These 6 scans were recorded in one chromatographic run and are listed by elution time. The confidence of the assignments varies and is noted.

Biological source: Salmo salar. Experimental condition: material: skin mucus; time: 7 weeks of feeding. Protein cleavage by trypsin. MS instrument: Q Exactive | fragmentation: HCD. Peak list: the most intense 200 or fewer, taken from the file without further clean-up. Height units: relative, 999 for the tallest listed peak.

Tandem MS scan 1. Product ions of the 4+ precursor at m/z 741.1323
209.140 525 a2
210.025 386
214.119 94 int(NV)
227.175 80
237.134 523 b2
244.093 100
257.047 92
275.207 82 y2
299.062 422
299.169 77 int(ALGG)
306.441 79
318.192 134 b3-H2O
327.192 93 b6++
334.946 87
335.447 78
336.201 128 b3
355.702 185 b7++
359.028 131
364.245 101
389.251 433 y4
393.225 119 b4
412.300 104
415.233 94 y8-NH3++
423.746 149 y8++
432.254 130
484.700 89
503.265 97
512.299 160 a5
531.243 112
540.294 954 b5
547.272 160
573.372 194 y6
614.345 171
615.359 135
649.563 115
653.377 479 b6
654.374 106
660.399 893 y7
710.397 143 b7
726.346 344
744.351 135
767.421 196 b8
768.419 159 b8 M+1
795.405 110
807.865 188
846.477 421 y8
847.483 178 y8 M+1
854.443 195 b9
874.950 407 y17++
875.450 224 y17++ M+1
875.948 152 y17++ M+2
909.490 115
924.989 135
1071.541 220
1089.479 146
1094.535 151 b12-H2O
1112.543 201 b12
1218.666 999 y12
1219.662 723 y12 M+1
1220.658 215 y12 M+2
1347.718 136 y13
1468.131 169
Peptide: HVVGFLGGSGSNVSEGKEPAGFWSALGGKK at M+2
Probability: 99%
PTMs: none
Bonds covered: 17 of 29
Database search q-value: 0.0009
Protein match: Macrophage-capping protein (LOC106598932, A0A1S3QZ97)
Order taken from the database: H1-V2, G10-N12, S14-K17, P19-F22, A25-L26

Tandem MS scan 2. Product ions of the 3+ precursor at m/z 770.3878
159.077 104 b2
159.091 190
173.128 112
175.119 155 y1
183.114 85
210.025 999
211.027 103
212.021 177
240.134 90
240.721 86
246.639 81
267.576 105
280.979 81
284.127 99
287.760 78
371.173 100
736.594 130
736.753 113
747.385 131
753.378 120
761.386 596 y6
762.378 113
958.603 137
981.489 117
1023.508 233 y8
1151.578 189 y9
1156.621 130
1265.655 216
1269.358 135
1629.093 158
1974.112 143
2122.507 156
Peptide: GTIDNDAVEKLQYVNELTER at M+2
Probability: 90%
PTMs: none
Bonds covered: 5 of 19
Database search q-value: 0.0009
Order taken from the database: G1-T2, I3-L11, Y13-V14, N15-E19

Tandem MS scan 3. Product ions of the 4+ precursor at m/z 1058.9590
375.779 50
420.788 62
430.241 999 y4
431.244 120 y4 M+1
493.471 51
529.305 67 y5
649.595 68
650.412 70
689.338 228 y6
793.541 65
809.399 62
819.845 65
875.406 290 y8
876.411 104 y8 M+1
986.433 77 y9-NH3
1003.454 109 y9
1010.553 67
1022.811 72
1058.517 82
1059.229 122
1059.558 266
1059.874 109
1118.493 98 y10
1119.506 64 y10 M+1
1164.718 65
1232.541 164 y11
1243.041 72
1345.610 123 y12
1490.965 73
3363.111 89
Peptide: SLSQPDFTC(cam)QLDHVSVDGC(cam)GC(cam)AEGTYLNDQGEC(cam)VPASR at M+3
Probability: 60%
Other possibilities: another sequence or form (40%)

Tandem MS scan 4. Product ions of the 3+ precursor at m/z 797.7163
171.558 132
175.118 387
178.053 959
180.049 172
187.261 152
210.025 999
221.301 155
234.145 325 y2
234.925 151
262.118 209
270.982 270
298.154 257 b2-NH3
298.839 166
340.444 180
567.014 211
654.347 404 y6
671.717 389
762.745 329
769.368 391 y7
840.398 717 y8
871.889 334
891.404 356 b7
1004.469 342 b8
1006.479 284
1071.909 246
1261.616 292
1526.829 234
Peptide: WKTDNVM(ox)ILGDFNADGSYLSK at M+1
Probability: 90%
PTMs: oxidation on M7
Bonds covered: 6 of 20
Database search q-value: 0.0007
Order taken from the database: W1-M7, L9-N13, G16-L19, S20-K21

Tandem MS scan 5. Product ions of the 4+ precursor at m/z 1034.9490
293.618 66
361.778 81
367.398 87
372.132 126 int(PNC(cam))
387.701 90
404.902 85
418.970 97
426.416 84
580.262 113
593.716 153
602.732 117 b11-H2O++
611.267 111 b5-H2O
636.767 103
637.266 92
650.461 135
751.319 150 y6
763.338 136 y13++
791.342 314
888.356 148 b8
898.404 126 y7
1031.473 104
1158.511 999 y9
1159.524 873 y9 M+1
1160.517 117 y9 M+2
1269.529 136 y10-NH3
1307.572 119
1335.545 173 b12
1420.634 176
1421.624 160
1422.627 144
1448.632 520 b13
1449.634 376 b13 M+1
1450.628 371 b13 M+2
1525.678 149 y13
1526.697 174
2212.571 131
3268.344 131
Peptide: TC(cam)RNPSGDC(cam)SSLIPALEGC(cam)YPNC(cam)PAAQPYFNEETMK at M+2
Probability: 55%
Other possibilities: another sequence or form (45%)

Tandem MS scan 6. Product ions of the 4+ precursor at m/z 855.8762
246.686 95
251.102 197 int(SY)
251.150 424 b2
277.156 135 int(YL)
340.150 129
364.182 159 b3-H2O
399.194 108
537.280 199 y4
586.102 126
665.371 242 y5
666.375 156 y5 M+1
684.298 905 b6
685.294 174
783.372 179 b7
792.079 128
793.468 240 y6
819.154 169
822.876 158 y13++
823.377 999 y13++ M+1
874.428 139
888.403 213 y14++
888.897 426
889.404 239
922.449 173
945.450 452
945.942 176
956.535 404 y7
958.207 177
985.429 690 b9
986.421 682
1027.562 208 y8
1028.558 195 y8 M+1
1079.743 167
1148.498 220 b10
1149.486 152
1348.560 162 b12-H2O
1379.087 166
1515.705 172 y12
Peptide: HIMGMNVSDYMSYLMEEDEDAYKKQFSR at M+3
Probability: 90%
PTMs: none
Bonds covered: 13 of 27
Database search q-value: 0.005
Order taken from the database: H1-I2, M3-N6, S8-D9, M11-L14, E17-D20, Q25-R28